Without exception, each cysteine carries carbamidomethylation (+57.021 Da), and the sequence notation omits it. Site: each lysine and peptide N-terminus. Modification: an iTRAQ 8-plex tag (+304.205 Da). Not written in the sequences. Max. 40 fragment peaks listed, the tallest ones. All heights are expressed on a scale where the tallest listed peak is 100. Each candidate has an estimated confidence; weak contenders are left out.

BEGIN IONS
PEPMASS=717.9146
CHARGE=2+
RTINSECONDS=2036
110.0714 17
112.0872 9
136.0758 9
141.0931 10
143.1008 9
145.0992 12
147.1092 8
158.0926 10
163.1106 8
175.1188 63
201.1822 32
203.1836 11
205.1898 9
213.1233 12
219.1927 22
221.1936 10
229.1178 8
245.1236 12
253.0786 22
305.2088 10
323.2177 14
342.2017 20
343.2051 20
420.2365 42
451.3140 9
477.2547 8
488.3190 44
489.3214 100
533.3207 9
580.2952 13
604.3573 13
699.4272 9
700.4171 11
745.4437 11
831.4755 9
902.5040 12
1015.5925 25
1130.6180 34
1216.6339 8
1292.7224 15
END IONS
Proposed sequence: DLASVQTLQR
Posterior probability: 0.90
Modifications: only the fixed ones | Precursor mass error: +0.1 ppm | Share of listed intensity explained: 26% | Bond coverage: 4 of 9 | From protein: Spectrin alpha chain (C7M84_018870, A0A3R7LUE4) | Protein's organism: Penaeus vannamei | Neutral mass: 1433.815 Da | Order not fixed by the main ion series: S4-Q9
Peaks accounted for: 112.0872 (imm(R-NH3)) | 158.0926 (y(1)-NH3) | 175.1188 (y(1)) | 420.2365 (b(1)) | 533.3207 (b(2)) | 604.3573 (b(3)) | 831.4755 (y(7)) | 902.5040 (y(8)) | 1015.5925 (y(9))

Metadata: This sample is of Penaeus vannamei origin. The protease used was trypsin. MS/MS acquired on Q Exactive HF.